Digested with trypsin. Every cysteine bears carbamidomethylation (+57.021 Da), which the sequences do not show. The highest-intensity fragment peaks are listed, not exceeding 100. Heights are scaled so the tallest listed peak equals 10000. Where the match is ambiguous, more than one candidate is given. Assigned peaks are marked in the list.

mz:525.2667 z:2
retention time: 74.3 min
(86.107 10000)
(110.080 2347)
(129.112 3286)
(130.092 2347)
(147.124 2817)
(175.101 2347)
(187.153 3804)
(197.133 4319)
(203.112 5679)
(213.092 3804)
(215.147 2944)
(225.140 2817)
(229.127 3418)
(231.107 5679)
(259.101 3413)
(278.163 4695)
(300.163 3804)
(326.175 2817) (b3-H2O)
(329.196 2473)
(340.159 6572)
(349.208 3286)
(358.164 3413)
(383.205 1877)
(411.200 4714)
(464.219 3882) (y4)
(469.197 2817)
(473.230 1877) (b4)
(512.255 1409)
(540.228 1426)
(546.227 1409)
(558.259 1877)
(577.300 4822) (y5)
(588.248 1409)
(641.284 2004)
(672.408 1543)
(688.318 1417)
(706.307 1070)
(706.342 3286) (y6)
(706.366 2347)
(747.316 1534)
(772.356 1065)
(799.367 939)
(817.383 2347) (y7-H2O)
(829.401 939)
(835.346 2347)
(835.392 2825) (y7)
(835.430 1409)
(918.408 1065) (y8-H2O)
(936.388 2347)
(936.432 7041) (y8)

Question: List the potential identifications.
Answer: ITEELDAMK (99%)

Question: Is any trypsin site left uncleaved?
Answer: None present.